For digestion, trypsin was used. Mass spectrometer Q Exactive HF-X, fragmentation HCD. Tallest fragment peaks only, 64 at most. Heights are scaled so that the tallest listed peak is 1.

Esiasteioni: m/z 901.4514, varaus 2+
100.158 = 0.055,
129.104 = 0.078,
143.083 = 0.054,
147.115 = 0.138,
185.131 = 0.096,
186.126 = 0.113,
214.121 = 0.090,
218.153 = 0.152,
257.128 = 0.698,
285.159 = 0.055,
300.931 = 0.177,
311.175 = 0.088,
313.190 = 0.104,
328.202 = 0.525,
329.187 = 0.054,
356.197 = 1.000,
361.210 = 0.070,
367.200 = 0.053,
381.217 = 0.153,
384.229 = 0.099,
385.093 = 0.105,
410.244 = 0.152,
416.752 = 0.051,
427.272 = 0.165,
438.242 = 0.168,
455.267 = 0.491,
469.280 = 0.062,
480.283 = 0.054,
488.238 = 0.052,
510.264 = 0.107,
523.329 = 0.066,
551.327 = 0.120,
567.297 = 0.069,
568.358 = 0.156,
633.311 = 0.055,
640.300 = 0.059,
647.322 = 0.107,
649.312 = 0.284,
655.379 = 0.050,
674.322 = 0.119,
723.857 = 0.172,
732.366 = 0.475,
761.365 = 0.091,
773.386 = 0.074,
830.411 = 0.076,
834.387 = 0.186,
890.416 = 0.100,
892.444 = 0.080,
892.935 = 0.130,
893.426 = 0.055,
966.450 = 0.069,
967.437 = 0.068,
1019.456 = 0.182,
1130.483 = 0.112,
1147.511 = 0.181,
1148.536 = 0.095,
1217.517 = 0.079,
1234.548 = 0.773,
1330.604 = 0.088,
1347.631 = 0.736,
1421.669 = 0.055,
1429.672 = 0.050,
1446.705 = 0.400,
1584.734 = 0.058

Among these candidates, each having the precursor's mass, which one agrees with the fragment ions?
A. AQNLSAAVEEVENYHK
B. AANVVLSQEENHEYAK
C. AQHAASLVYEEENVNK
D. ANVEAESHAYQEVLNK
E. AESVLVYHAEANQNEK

Candidate B. How many b and y ions match? 1 for A, 23 for B, 2 for C, 2 for D and 1 for E.

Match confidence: 99%
Fragment assignments: 129.104: y1-18; 143.083: b2; 147.115: y1; 186.126: int NV-28; 214.121: int NV; 218.153: y2; 257.128: b3; 285.159: int ANV; 311.175: int LSQ-18; 313.190: int NVV; 328.202: a4; 329.187: int LSQ; 356.197: b4; 381.217: y3; 384.229: int ANVV; 427.272: a5; 438.242: b5-17; 455.267: b5; 510.264: y4; 551.327: b6-17; 568.358: b6; 647.322: y5; 655.379: b7; 674.322: y11^2+; 723.857: y12^2+; 761.365: y6; 773.386: y13^2+; 830.411: y14^2+; 890.416: y7; 892.444: prec-18^2+; 892.935: prec-17^2+; 1019.456: y8; 1130.483: y9-17; 1147.511: y9; 1217.517: y10-17; 1234.548: y10; 1330.604: y11-17; 1347.631: y11; 1421.669: b13; 1429.672: y12-17; 1446.705: y12; 1584.734: b14